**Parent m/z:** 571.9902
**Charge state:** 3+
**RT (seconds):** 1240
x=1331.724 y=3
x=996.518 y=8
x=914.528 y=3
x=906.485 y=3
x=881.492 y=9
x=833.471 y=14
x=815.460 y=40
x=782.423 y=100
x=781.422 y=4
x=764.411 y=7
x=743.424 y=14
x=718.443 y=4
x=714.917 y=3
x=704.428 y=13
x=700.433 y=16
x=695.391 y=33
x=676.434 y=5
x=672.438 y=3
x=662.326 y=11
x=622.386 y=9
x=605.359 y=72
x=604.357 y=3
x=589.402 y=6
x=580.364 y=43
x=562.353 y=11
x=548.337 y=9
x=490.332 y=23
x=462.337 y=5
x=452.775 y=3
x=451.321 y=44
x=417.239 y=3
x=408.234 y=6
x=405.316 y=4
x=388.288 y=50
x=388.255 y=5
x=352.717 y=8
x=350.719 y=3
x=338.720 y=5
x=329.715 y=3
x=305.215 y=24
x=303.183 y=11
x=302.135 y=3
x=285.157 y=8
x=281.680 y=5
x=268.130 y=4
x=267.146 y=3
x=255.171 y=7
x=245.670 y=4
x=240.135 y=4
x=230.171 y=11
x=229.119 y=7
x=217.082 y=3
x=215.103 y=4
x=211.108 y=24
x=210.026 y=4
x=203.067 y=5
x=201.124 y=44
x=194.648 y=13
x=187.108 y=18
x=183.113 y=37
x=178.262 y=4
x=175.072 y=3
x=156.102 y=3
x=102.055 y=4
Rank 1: EVGK[TMTpro]DVSDEK[TMTpro]
Certainty: 0.99
Modified residues: a TMTpro tag on K4 and a TMTpro tag on K10 | Chemical formula: C61[13C]14H126N14[15N]4O26 | Calculated mass: 1712.9442 Da | Error: +2.7 ppm | Explained intensity: 73% | Backbone bonds with an ion: 8 of 9 | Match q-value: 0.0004 | Measured neutral mass: 1712.949 Da | Residues whose order the peaks leave open: E1-V2
Assignments:
782.423 y4
605.359 int(GK[TMTpro]D)
451.321 y1
201.124 a2
580.364 y2
815.460 b5-H2O
695.391 y3
305.215 tag ion
211.108 b2-H2O
490.332 int(GK[TMTpro])
187.108 int(VS)
700.433 b4-H2O
743.424 y8²⁺
833.471 b5
704.428 int(VGK[TMTpro]D)
562.353 y2-H2O
548.337 int(K[TMTpro]D)
881.492 y5
996.518 y6
764.411 y4-H2O
229.119 b2
408.234 b5-H2O²⁺
589.402 int(VGK[TMTpro])
462.337 int(GK[TMTpro]-CO)
281.680 y2-H2O²⁺
203.067 int(SD)
215.103 int(DV)
102.055 a1
718.443 b4
268.130 b3-H2O
175.072 int(SD-CO)
302.135 int(DVS)
417.239 b5²⁺
350.719 b4-H2O²⁺
914.528 b6-H2O
714.917 y7²⁺

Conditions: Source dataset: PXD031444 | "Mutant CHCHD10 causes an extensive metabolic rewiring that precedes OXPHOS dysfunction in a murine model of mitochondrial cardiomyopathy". The biological material was derived from Mus musculus. Conditions of this sample: material: heart. The digest was prepared with trypsin. The peptide ions were fragmented by HCD; the mass spectrometer was Orbitrap Fusion Lumos.